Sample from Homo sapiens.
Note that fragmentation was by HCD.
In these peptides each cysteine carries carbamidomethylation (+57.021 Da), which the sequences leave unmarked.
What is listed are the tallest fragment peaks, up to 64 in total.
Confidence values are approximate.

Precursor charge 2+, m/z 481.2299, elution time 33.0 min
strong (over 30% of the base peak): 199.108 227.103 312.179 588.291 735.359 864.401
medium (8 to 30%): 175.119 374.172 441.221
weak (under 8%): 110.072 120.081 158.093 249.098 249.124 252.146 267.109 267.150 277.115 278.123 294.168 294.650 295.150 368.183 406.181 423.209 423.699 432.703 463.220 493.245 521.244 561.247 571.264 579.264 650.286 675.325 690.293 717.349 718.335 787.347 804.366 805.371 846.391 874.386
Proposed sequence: PEFFEHR
Chance of being right: 99%
Molecular formula: C45H60N12O12 | Error: -0.1 ppm | Bonds covered: 6 of 6 | Protein match: Bifunctional 3'-phosphoadenosine 5'-phosphosulfate synthase 1 (PAPSS1, O43252) | Taxon: Homo sapiens | Residues whose order the peaks leave open: none
Fragment assignments: 175.119: y1+; 312.179: y2+; 441.221: y3+; 588.291: y4+; 294.650: y4++; 735.359: y5+; 368.183: y5++; 864.401: y6+; 432.703: y6++; 227.103: b2+; 374.172: b3+; 521.244: b4+; 650.286: b5+; 787.347: b6+; 158.093: y1-NH3+; 294.168: y2-H2O+; 295.150: y2-NH3+; 423.209: y3-H2O+; 571.264: y4-NH3+; 717.349: y5-H2O+; 718.335: y5-NH3+; 846.391: y6-H2O+; 423.699: y6-H2O++; 199.108: a2+; 493.245: a4+; 249.098: internal-EH-H2O; 267.109: internal-EH; 561.247: internal-FFEH; 110.072: immonium H; 120.081: immonium F